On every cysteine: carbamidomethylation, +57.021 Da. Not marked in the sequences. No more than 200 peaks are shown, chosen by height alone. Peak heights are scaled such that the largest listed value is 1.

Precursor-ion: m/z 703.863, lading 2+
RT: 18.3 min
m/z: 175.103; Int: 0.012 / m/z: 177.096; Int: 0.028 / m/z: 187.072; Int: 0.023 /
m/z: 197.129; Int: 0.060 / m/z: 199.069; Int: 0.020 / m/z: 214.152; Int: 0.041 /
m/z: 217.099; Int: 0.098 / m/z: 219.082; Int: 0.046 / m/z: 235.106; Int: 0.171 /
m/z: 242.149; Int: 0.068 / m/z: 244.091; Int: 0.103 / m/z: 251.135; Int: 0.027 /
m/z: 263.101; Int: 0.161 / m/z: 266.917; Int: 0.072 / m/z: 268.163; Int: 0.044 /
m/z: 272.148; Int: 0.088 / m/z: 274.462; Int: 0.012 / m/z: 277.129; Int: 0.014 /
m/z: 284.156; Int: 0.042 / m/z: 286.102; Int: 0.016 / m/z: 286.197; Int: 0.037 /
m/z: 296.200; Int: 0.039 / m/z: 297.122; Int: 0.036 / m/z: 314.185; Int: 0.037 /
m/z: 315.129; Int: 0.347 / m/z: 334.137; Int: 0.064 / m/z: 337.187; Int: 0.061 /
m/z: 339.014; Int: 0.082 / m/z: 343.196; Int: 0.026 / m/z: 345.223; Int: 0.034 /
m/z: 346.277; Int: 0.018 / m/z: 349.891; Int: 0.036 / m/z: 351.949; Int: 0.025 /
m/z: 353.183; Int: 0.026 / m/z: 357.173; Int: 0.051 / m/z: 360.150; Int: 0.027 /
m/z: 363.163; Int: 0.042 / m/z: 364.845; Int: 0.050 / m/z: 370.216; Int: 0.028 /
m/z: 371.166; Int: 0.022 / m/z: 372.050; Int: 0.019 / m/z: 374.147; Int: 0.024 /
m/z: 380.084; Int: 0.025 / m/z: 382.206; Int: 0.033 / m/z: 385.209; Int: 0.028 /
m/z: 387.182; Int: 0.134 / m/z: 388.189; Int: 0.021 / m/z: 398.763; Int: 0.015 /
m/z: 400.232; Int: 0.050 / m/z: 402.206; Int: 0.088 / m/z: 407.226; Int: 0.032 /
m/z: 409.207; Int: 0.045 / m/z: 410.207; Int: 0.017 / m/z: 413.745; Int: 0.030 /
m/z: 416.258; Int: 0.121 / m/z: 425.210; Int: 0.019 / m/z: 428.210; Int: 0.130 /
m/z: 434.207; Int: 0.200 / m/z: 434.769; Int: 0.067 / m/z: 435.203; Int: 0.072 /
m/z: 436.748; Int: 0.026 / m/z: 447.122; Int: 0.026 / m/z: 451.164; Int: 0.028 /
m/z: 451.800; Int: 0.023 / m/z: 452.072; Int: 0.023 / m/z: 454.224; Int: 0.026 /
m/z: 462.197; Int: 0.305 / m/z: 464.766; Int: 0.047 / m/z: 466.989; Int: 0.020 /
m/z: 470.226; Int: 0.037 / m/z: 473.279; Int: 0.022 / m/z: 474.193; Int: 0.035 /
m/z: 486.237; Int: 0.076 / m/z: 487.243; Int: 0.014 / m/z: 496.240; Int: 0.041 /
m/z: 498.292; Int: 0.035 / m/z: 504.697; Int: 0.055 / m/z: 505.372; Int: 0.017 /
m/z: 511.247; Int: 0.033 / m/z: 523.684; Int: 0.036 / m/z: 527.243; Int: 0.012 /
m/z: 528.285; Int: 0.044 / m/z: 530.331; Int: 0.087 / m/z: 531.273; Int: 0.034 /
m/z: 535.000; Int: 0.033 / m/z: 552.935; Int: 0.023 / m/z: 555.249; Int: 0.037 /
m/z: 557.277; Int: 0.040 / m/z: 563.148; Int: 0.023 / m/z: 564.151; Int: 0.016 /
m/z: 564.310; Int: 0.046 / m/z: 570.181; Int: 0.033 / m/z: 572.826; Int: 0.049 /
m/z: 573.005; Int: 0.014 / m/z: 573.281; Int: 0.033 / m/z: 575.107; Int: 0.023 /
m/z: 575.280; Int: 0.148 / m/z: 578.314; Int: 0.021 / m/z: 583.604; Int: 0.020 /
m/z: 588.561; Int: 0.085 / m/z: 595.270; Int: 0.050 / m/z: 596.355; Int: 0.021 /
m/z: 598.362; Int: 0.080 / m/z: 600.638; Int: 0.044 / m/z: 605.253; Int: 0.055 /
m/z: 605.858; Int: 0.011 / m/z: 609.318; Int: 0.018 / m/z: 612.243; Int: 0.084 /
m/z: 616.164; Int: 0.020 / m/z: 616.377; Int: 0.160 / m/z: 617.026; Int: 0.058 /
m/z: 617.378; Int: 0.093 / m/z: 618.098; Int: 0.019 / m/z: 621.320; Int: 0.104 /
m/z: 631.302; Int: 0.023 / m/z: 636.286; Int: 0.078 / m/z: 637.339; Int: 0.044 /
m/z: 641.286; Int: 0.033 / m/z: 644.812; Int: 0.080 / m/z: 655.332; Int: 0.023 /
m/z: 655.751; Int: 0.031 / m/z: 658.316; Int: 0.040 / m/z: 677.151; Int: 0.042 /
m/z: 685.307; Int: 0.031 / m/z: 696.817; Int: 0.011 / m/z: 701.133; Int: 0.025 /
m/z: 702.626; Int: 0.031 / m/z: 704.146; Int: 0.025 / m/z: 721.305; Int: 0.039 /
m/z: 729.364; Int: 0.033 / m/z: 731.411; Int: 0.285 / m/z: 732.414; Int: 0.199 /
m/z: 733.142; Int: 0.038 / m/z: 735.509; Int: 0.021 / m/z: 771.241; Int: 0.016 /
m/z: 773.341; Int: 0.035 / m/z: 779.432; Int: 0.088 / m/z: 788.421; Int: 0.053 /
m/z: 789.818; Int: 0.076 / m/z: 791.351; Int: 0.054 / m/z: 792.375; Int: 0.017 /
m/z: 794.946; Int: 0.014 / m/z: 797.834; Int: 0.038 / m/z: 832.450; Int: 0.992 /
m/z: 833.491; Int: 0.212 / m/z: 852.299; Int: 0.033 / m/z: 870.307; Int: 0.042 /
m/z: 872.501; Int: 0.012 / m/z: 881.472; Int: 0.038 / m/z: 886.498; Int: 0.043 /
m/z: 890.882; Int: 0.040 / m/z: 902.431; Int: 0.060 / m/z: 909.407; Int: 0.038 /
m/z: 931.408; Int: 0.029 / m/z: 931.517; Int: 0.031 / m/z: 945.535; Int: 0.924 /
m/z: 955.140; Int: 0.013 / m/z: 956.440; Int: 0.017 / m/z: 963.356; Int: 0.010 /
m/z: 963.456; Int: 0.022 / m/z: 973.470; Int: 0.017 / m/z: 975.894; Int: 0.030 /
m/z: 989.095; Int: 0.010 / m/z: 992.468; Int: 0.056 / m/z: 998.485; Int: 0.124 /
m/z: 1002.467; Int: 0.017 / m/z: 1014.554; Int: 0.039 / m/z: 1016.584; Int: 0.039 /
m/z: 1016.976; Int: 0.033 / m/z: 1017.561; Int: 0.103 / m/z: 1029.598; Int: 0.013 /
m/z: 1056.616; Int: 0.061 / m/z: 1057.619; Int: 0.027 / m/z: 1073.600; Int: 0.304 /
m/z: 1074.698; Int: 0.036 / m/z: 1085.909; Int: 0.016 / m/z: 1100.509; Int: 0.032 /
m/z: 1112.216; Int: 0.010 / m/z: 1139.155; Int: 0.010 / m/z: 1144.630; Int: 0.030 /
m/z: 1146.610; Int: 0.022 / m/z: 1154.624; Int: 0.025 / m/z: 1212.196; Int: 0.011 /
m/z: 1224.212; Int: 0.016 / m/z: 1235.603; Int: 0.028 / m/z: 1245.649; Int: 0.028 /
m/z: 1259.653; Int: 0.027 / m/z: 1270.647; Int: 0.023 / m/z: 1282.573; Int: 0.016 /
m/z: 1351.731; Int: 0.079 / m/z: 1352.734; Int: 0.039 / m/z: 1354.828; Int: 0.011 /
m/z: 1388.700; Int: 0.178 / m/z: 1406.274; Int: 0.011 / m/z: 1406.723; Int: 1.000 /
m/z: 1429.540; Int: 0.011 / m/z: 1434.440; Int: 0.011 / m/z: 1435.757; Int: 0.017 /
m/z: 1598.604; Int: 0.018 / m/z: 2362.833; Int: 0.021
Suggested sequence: FDAGALTDSIAAVR
Certainty: almost certain
Close rivals: none found
Molecular formula: C61H99N17O21 | Calculated monoisotopic mass: 1405.7201 Da | Explained intensity: 49% | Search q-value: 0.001 | From protein: Transducer protein Htr6 (htr6, B0R461) | Position in protein: 234-247 | Protein's organism: Halobacterium salinarum | Neutral mass: 1405.711 Da
Assigned peaks: 1406.723 (prec) | 832.450 (y8) | 945.535 (y9) | 315.129 (DAGA internal) | 462.197 (b5) | 1073.600 (y11) | 731.411 (y7) | 732.414 (y7 iso1) | 235.106 (a2) | 263.101 (b2) | 616.377 (y6) | 575.280 (b6) | 416.258 (y4) | 621.320 (y13-H2O++) | 244.091 (DAG internal) | 617.378 (y6 iso1) | 598.362 (y6-H2O) | 242.149 (GAL internal) | 334.137 (b3) | 791.351 (b8) | 572.826 (y12++) | 464.766 (y9-NH3++) | 564.310 (y12-NH3++) | 528.285 (y11-H2O++) | 658.316 (b7-H2O) | 557.277 (b6-H2O) | 1016.584 (y10) | 773.341 (b8-H2O) | 345.223 (y3) | 1144.630 (y12) | 1259.653 (y13) | 343.196 (GALT internal) | 187.072 (DA internal) | 473.279 (y9++) | 973.470 (b10-H2O)

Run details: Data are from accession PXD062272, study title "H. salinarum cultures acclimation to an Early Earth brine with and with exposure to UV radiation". Sampled organism(s): Halobacterium salinarum NRC-1. Experimental condition: strain: NRC-1; material: cell envelope extract; extract: cell envelope proteins, tryptic digest. Protein cleavage by trypsin. The spectra were recorded on maXis.